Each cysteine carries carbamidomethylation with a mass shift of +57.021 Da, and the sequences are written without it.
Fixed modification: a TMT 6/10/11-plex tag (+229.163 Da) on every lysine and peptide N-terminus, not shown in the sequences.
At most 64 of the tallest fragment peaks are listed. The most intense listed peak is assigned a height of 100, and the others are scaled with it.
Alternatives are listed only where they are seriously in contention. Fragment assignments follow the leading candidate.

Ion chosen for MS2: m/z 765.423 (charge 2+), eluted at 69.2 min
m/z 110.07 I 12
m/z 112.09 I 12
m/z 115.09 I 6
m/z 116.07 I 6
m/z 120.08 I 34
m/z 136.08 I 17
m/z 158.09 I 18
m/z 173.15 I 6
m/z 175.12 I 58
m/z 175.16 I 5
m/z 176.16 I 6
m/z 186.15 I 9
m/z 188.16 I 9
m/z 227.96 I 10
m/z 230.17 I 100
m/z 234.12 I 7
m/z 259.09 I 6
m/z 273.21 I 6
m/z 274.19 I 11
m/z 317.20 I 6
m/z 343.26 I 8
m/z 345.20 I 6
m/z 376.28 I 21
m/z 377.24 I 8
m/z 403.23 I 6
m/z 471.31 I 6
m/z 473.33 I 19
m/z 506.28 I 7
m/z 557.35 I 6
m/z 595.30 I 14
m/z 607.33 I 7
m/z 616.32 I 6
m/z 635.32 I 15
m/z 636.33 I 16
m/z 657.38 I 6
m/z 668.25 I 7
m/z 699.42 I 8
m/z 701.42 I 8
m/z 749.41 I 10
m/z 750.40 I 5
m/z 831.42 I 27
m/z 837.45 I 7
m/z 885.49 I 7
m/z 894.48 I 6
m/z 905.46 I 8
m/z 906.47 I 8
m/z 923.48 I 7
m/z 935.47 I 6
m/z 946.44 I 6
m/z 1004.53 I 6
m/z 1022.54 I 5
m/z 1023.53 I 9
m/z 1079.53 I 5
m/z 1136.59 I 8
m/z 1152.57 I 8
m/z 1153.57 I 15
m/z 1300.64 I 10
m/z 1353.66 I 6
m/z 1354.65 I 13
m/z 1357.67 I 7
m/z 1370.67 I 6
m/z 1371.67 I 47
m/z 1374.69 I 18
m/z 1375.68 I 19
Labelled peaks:
tag ion 230.17
y1 175.12
y7 831.42
y1-NH3 158.09
R-NH3 immonium 112.09
y2 274.19
b1 343.26
b5 699.42
b7 885.49
y3 403.23
b3 471.31
y8 946.44
Putative peptide: LAGLN(deam)GELEEVR
Match probability: 99%
Matched intensity: 34%
Backbone bonds with an ion: 8 of 11
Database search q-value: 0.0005
From protein: Paramyosin, long form (Prm, P35415)
Residues: 608-619
Residues whose order the peaks leave open: A2-G3, G6-E7, L8-E9

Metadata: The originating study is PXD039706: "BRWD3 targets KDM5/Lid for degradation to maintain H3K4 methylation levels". The sample was obtained from Drosophila melanogaster. Recorded for this sample: material: embryos; time: 18-24 h after egg laying; extract: anti-HA immunoprecipitation; mixed conditions: BRWD3-HA IP and Oregon-R control IP, 3 replicates each. Enzyme: trypsin. The mass spectrometer used was Orbitrap Fusion, with HCD as the fragmentation method.